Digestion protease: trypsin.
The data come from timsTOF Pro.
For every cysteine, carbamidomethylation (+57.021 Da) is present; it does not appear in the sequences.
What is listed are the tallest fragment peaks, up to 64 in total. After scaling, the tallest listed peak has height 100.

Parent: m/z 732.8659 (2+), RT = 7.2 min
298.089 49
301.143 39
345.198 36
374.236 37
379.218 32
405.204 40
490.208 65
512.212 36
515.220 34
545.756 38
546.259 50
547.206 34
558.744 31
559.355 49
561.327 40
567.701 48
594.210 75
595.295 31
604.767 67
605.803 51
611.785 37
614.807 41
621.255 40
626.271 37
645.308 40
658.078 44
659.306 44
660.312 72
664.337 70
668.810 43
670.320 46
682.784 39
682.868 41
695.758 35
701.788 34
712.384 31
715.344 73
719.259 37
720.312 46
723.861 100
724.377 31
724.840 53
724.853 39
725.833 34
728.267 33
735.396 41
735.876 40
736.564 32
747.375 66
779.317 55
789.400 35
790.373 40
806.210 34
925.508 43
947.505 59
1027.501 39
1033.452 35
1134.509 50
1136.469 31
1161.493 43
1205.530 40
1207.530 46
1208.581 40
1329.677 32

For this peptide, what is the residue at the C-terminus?
It is lysine (K).

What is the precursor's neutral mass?
Taking the proton mass 1.00728 off the m/z and then multiplying by 2 gives 1463.717 Da.

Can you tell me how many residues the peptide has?
The peptide is 13 residues long.

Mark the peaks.
561.33 → y5
747.38 → y7
947.51 → y9
1208.58 → y11
789.40 → b7
1033.45 → b9
1134.51 → b10
1205.53 → b11
545.76 → y10-NH3++
660.31 → y12-NH3++
558.74 → b10-H2O++
723.86 → precursor-H2O++
546.26 → y10-NH3++ M+1

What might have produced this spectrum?
KQTCTVADETAIK - very high

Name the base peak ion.
m/z 723.861 is assigned as precursor-H2O++, that is, the whole peptide after loss of water.

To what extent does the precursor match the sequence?
Calculated m/z: 732.8718; error: -8.0 ppm.